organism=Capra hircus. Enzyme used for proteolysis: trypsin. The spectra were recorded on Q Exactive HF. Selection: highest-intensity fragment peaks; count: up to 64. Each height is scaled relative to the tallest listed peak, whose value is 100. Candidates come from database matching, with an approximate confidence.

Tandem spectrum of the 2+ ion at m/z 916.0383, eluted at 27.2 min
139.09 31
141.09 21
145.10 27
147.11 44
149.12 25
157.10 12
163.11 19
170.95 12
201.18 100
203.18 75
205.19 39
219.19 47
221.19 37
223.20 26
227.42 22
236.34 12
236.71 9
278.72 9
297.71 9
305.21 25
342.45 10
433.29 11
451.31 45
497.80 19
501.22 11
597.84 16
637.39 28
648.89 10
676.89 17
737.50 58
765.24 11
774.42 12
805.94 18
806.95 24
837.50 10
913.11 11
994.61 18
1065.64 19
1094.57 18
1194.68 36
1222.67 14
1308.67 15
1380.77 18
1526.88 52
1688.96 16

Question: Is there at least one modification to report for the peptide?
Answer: Yes. Modification(s): an iTRAQ 8-plex tag on the N-terminus, an iTRAQ 8-plex tag on K1 and an iTRAQ 8-plex tag on K7.

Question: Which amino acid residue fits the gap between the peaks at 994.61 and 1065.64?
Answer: gap=71.03; residue=alanine (A); residue mass=71.04

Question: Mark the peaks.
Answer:
305.21 tag ion
451.31 y_1
597.84 b_5²⁺
637.39 y_2
737.50 b_1
994.61 b_3
1065.64 b_4
1094.57 y_6
1194.68 b_5
1380.77 b_6

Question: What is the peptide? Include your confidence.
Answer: [+304.2054]-K[+304.2054]QEAEWK[+304.2054] (fairly confident)

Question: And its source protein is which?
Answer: Clathrin light chain (CLTA, A0A8C2PCN6), residues 181 to 187 (shared; other genes: 2).

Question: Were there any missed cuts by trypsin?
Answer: Total missed: 1 (after K1).